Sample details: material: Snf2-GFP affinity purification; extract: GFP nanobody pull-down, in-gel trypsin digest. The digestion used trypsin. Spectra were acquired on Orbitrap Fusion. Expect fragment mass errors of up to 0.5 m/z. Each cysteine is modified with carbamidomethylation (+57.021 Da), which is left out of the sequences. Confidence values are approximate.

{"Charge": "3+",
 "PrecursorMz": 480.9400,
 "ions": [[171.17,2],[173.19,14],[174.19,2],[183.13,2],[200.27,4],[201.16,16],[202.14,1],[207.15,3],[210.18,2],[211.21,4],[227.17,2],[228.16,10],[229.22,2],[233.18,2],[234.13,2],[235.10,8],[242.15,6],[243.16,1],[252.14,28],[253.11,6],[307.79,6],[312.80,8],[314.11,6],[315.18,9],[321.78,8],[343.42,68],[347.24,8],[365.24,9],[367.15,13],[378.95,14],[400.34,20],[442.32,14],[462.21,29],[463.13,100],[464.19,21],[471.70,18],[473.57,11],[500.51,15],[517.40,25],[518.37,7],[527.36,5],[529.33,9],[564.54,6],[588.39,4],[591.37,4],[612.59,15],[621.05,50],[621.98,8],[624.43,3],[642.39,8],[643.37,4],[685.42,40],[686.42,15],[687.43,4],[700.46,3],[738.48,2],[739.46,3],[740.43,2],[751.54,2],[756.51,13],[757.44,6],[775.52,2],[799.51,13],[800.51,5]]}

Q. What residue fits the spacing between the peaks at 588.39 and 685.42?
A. Measured gap 97.03 versus residue mass 97.05: a match to proline (P).

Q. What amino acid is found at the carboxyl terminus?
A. It is lysine (K).

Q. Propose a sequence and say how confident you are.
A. {"SILQSLNPALQEK": 0.99}

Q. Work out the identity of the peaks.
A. 173.19 [a2], 201.16 [b2], 312.80 [b6-H2O++], 321.78 [b6++], 343.42 [y6++], 378.95 [b7++], 400.34 [y7++], 442.32 [b4], 463.13 [b9++], 500.51 [y9++], 517.40 [y4], 518.37 [y4 M+1], 529.33 [b5], 564.54 [y10++], 588.39 [y5], 621.05 [y11++], 624.43 [b6-H2O], 642.39 [b6], 643.37 [b6 M+1], 685.42 [y6], 686.42 [y6 M+1], 738.48 [b7-H2O], 739.46 [b7-NH3], 740.43 [b7-NH3 M+1], 756.51 [b7], 757.44 [b7 M+1], 799.51 [y7], 800.51 [y7 M+1]

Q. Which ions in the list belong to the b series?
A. b2, b4, b5, b6, b7 and b9.